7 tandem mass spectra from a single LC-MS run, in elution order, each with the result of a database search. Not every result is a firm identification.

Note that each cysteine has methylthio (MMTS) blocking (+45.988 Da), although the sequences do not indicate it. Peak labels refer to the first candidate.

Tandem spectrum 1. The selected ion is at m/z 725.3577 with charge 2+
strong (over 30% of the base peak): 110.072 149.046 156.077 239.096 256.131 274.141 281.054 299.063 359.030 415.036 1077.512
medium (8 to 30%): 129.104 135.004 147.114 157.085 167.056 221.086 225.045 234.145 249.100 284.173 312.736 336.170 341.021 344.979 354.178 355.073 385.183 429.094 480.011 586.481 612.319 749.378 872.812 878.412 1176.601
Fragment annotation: [(110.072, "H immonium"), (156.077, "y1"), (256.131, "b3-H2O"), (1077.512, "y10"), (274.141, "b3"), (749.378, "y7"), (385.183, "y3"), (612.319, "y6"), (878.412, "y8")]
Top hit: SSVVAQEHGGITQH (prob. 99%)
Modified residues: none
Chemical formula: C60H96N20O22
Bonds covered: 7 of 13
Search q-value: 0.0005
From protein: Translation initiation factor IF-2, mitochondrial (IFM1, P25038)
Precursor neutral mass: 1448.701 Da

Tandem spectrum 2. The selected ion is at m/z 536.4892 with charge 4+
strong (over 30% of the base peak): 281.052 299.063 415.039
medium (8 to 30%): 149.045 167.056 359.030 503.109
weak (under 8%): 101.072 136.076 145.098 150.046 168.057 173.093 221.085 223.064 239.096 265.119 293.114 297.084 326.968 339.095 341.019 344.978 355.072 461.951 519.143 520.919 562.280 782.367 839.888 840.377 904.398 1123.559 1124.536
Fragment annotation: [(145.098, "a2"), (136.076, "Y immonium"), (839.888, "y14 2+"), (1123.559, "y9"), (173.093, "b2"), (904.398, "y15 2+"), (562.280, "y9 2+"), (782.367, "y13 2+"), (101.072, "Q immonium")]
Top hit: TAYEDSESHPQIEEQSHR (prob. 90%)
Modified residues: none
Chemical formula: C88H131N27O36
Bonds covered: 5 of 17
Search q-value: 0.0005
From protein: Nuclear migration protein NUM1 (NUM1, Q00402)
Precursor neutral mass: 2141.928 Da

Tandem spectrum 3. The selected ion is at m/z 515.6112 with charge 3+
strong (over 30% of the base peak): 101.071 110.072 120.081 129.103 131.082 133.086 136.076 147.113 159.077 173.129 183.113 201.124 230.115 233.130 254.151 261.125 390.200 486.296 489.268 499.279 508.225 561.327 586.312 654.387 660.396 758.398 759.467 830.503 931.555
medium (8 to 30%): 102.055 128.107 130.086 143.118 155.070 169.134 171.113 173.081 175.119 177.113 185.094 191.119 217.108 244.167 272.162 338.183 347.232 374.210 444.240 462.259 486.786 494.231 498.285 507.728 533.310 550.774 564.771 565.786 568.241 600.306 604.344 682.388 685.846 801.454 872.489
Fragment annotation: [(136.076, "Y immonium"), (101.071, "Q immonium"), (129.103, "y1-H2O"), (110.072, "H immonium"), (261.125, "b2"), (233.130, "a2"), (147.113, "y1"), (586.312, "y10 2+"), (130.086, "y1-NH3"), (682.388, "y6"), (374.210, "b3"), (244.167, "y2")]
Top hit: PYLPTYQTLHSPK (prob. 55%)
Precursor neutral mass: 1543.812 Da

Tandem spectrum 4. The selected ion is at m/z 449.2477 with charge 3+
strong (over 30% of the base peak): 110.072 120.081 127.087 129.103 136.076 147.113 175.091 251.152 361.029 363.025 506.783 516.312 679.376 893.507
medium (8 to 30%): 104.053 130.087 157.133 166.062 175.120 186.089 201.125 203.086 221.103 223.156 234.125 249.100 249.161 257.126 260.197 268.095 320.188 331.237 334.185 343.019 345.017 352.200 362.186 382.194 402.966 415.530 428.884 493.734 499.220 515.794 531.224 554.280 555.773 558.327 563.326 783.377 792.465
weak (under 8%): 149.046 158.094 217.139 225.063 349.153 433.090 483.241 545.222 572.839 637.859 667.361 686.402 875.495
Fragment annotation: [(136.076, "Y immonium"), (110.072, "H immonium"), (129.103, "y1-H2O"), (175.091, "a2"), (251.152, "internal-LH"), (516.312, "y5"), (147.113, "y1"), (893.507, "y8"), (679.376, "y6"), (506.783, "y9-H2O 2+"), (130.087, "y1-NH3"), (515.794, "y9 2+"), (792.465, "y7"), (352.200, "internal-LHT"), (563.326, "y10-H2O 2+"), (331.237, "y3"), (186.089, "internal-GQ"), (257.126, "internal-GQA"), (382.194, "internal-MLH"), (203.086, "b2"), (554.280, "b5"), (260.197, "y2"), (104.053, "M immonium"), (223.156, "internal-LH-CO"), (334.185, "b6 2+"), (637.859, "y11 2+"), (349.153, "internal-YGQ"), (875.495, "y8-H2O"), (483.241, "internal-MLHT"), (667.361, "b6"), (158.094, "internal-GQ-CO")]
Top hit: AMLHTLYGQALK (prob. 99%)
Modified residues: none
Chemical formula: C61H100N16O16S
Bonds covered: 10 of 11
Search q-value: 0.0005
From protein: Succinate dehydrogenase [ubiquinone] flavoprotein subunit 2, mitochondrial (YJL045W, P47052)
Precursor neutral mass: 1344.721 Da

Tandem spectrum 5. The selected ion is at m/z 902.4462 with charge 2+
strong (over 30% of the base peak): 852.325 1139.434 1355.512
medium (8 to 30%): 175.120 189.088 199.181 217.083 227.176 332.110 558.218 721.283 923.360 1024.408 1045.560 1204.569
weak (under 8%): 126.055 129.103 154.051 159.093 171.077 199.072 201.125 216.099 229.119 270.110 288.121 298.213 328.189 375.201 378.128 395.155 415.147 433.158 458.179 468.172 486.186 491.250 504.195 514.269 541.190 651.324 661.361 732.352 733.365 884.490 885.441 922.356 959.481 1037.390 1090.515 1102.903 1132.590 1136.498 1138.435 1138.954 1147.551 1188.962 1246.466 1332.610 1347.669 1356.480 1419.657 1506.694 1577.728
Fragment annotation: [(1204.569, "y11"), (199.181, "a2"), (227.176, "b2"), (175.120, "y1"), (1147.551, "y10"), (1506.694, "y14"), (959.481, "y8"), (732.352, "y6"), (1419.657, "y13"), (1577.728, "y15"), (1332.610, "y12"), (375.201, "y3"), (298.213, "b3"), (1090.515, "y9")]
Top hit: IIASSQGGMNIEEVAER (prob. 99%)
Modified residues: none
Chemical formula: C74H126N22O28S
Bonds covered: 11 of 16
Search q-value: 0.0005
From protein: Succinate--CoA ligase [ADP-forming] subunit beta, mitochondrial (LSC2, P53312)
Precursor neutral mass: 1802.878 Da

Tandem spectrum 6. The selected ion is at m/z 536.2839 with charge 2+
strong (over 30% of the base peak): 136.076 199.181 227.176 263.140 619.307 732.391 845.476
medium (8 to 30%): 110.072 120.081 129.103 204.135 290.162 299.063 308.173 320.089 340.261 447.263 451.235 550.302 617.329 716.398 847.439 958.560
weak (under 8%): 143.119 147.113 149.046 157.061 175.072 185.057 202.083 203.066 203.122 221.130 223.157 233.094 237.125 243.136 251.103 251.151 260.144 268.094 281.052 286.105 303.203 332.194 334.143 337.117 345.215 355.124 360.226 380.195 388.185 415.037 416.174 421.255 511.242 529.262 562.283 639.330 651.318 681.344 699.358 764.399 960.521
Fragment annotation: [(263.140, "y2"), (110.072, "H immonium"), (308.173, "b3"), (120.081, "F immonium"), (550.302, "b5"), (290.162, "b3-H2O"), (451.235, "y7 2+"), (143.119, "a2"), (681.344, "b6"), (421.255, "b4"), (651.318, "y5"), (764.399, "y6")]
Top hit: GLHLEMKPF (prob. 99%)
Modified residues: none
Chemical formula: C50H78N12O12S
Bonds covered: 6 of 8
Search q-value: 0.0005
From protein: NADPH-dependent 1-acyldihydroxyacetone phosphate reductase (AYR1, P40471)
Precursor neutral mass: 1070.553 Da

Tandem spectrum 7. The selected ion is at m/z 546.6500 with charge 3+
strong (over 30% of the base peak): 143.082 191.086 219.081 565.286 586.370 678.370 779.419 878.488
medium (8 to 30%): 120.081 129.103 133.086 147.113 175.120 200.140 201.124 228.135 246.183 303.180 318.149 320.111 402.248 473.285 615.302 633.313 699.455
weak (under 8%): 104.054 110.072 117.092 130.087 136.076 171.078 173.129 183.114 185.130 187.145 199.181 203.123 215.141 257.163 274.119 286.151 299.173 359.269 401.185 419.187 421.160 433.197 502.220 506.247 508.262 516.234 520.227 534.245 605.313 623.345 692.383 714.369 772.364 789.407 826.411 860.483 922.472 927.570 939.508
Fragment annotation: [(586.370, "y6"), (473.285, "y5"), (402.248, "y4"), (699.455, "y7"), (228.135, "b2"), (175.120, "y1"), (200.140, "a2"), (303.180, "y3"), (299.173, "b3"), (826.411, "b8"), (927.570, "y9"), (922.472, "b9-NH3"), (286.151, "y3-NH3")]
Top hit: NLAVQNADLIIAVGAR (prob. 99%)
Modified residues: none
Chemical formula: C71H124N22O22
Bonds covered: 10 of 15
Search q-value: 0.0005
From protein: Acetolactate synthase catalytic subunit, mitochondrial (ILV2, P07342)
Precursor neutral mass: 1636.928 Da

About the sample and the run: Source organism: Saccharomyces cerevisiae. The study screens AMPylated (and phosphorylated) proteins in yeast mitochondria from wild-type cells and cells lacking the SelO-family AMPylase Fmp40. Percoll-purified mitochondria from both strains were analysed label-free, alongside Trx3-myc pull-downs from both backgrounds. A role for Atp16 serine 29 modification in ATP synthase coupling was then tested with point mutants. Digestion was done with trypsin.